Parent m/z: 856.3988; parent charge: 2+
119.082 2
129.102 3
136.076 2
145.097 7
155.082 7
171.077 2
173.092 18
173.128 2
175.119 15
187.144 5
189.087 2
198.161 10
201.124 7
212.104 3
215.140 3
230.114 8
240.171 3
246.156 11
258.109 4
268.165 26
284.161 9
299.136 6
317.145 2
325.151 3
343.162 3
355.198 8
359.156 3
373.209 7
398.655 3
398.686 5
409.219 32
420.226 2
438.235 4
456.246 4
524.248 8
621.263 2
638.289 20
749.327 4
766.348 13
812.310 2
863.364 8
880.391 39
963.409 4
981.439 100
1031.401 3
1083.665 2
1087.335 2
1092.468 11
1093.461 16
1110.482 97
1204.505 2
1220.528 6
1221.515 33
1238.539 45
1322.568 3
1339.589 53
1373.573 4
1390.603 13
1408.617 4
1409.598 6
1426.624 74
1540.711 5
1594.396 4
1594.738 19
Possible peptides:
- ATISTQETNQNDYAR | 0.99
Mods: none
Formula: C69H110N22O29
Error: +1.3 ppm
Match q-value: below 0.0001
Protein match: DUF3800 domain-containing protein (G4LX23)
Organism: Schistosoma mansoni
Precursor neutral mass: 1710.783 Da
Fragment assignments: y1 175.119, y2 246.156, y3 409.219, y4 524.248, y5 638.289, y6 766.348, y7 880.391, y8 981.439, y9 1110.482, y10 1238.539, y11 1339.589, y12 1426.624, b2 173.092, b4 373.209, y5-NH3 621.263, y6-NH3 749.327, y7-NH3 863.364, y9-H2O 1092.468, y9-NH3 1093.461, y10-H2O 1220.528, y10-NH3 1221.515, y11-NH3 1322.568, y12-H2O 1408.617, y12-NH3 1409.598, b2-H2O 155.082, b3-H2O 268.165, b4-H2O 355.198, b5-H2O 456.246, a2 145.097, internal-ST-H2O 171.077, internal-IS-CO 173.128, internal-TI-CO 187.144, internal-ST 189.087, internal-IS 201.124, internal-TQ-H2O 212.104, internal-TI 215.140, internal-TQ 230.114, internal-QE 258.109, internal-STQ-H2O 299.136, internal-STQ 317.145, internal-TQE 359.156, imm Y 136.076

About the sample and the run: Species sampled: Schistosoma mansoni. Sample conditions: material: esophageal fragment; time: adult, 45 days after mouse infection. Digest: trypsin.